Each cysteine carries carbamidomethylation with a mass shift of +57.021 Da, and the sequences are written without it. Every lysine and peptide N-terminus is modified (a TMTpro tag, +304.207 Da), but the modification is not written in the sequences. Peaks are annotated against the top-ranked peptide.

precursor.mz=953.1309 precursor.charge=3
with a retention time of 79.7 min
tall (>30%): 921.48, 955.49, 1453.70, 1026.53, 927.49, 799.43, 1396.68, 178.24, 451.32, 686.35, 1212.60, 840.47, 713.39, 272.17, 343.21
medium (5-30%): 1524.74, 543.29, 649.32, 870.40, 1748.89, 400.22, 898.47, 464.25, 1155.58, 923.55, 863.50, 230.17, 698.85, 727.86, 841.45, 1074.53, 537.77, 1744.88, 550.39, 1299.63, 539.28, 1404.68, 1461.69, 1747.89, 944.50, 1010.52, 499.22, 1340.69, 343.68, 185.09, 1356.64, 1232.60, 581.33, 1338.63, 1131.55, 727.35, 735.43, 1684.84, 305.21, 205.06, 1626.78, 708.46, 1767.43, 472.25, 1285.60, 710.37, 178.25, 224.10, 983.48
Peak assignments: 185.09 [int. PS]; 205.06 [int. M(ox)G]; 272.17 [y2]; 305.21 [tag ion]; 343.21 [y3]; 472.25 [y4]; 499.22 [int. PSGEAG]; 539.28 [b2]; 543.29 [y5]; 686.35 [b3]; 698.85 [y16^2+]; 713.39 [y7]; 727.35 [y17^2+]; 727.86 [y17^2+ 13C]; 735.43 [b4-CH4SO]; 799.43 [b4]; 841.45 [y9]; 863.50 [b5-CH4SO]; 898.47 [y10]; 927.49 [b5]; 955.49 [y11]; 1010.52 [b6-CH4SO]; 1026.53 [y12]; 1074.53 [b6]; 1131.55 [b7]; 1155.58 [y13]; 1212.60 [y14]; 1232.60 [b8]; 1299.63 [y15]; 1340.69 [b10-CH4SO]; 1396.68 [y16]; 1404.68 [b10]; 1453.70 [y17]; 1461.69 [b11]; 1524.74 [y18]
Potential peptides: {"SM(ox)FLQM(ox)GTTAGPSGEAGGGAGLAEAPR": 0.99}
Formula: C113[13C]7H194N32[15N]2O42S2 | Precursor error: +0.1 ppm | Intensity explained: 63% | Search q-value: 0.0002 | From protein: Neurabin-2 (PPP1R9B, Q96SB3) | Protein's organism: Homo sapiens | Order taken from the database: S1-M2, G19-A20, G21-L22, P26-R27

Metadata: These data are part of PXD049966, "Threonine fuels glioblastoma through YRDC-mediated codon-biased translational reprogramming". organism=Homo sapiens. Digestion enzyme: trypsin. The instrument in this experiment was Orbitrap Fusion Lumos; ions were fragmented by HCD.